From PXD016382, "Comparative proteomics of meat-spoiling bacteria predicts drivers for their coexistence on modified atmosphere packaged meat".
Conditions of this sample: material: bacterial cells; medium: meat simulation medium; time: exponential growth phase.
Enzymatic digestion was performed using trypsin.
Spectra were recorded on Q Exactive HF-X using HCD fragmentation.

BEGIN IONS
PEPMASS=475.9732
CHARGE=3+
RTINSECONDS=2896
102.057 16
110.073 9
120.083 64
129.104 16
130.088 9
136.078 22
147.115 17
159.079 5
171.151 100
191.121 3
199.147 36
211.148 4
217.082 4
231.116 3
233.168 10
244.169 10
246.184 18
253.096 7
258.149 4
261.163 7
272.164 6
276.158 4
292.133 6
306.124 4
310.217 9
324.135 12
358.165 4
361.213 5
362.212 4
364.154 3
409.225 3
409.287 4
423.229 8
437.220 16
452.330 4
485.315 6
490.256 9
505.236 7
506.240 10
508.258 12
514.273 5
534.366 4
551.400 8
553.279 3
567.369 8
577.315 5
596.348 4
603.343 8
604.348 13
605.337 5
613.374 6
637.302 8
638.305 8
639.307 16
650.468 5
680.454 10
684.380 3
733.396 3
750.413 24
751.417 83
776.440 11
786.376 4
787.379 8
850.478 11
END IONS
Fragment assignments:
m/z 147.12: y1
m/z 244.17: y2
m/z 485.32: y4
m/z 613.37: y5
m/z 776.44: y6
m/z 452.33: b4
m/z 551.40: b5
m/z 650.47: b6
m/z 129.10: y1-18
m/z 130.09: y1-17
m/z 596.35: y5-17
m/z 136.08: imm(Y)
Suggested sequence: KLPLVVYQIQPK
Est. probability: 90%
Could also be: none
Formula: C69H116N16O16 | Monoisotopic mass: 1424.8755 Da | Intensity explained: 15% | Measured neutral mass: 1424.898 Da | Residues whose order the peaks leave open: K1-L4, I9-Q10
Looks chimeric with: HDALAEFSEFEK/3 at m/z 474.90, with b2 253.10, y2 276.16, b3 324.14, y3 423.23, b4 437.22, b5 508.26, b6 637.30, y5 639.31, y6 786.38